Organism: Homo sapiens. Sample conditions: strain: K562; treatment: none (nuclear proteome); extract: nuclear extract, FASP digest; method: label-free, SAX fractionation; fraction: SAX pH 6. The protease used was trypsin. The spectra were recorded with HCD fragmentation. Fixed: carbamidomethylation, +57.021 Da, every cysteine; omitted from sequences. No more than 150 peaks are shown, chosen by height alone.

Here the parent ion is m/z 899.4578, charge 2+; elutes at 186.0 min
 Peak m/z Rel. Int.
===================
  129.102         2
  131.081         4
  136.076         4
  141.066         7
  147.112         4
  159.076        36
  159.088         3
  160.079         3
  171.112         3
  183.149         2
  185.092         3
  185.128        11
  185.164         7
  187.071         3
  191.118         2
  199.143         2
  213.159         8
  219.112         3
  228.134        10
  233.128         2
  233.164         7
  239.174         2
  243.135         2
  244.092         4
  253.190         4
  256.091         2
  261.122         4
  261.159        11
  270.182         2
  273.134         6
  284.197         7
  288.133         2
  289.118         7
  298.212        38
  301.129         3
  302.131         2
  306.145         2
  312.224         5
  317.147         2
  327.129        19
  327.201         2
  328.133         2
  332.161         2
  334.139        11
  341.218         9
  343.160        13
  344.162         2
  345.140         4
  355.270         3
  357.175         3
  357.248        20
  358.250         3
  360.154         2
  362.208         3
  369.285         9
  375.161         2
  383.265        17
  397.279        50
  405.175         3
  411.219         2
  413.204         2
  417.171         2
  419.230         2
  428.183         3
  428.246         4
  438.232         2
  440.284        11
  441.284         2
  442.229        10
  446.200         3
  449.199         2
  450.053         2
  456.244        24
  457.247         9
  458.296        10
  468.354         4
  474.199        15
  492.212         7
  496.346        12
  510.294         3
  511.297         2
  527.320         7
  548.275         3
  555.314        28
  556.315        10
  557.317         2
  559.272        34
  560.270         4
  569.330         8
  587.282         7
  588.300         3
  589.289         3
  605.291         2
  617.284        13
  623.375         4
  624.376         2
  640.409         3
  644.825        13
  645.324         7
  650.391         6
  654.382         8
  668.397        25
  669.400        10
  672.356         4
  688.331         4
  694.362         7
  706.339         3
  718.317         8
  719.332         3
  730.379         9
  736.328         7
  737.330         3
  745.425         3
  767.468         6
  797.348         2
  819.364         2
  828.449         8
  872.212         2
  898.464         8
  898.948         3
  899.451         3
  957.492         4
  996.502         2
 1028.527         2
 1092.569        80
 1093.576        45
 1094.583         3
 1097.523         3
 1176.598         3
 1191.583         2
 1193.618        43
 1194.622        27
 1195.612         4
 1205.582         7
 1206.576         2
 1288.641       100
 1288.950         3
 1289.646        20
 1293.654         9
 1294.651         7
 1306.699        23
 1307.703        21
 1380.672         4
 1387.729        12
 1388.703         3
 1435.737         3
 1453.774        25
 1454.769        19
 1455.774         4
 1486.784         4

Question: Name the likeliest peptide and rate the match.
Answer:
#1 SAN(deam)AFLTPSYTWTPLK: 99%

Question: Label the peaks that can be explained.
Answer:
y1: 147.11
y3: 357.25
y4: 458.30
y6: 745.43
y9: 1092.57
y10: 1193.62
y11: 1306.70
y12: 1453.77
b2: 159.08
b4: 345.14
b5: 492.21
b6: 605.29
b7: 706.34
y1-H2O: 129.10
y4-H2O: 440.28
y10-NH3: 1176.60
b2-H2O: 141.07
b3-H2O: 256.09
b4-H2O: 327.13
b5-H2O: 474.20
b6-H2O: 587.28
b7-H2O: 688.33
a2: 131.08
a4: 317.15
precursor++: 899.45
internal N(deam)AF: 334.14
internal FLT: 362.21
internal AN(deam)AF: 405.18
internal TPSY: 449.20
internal PSYTWT: 736.33
imm(Y): 136.08
b2 isotope: 160.08
b4-H2O isotope: 328.13
y3 isotope: 358.25
y4-H2O isotope: 441.28
internal PSYTWT isotope: 737.33
y9 isotope: 1093.58
y9 2nd isotope: 1094.58
y10 isotope: 1194.62
y11 isotope: 1307.70
y12 isotope: 1454.77
y12 2nd isotope: 1455.77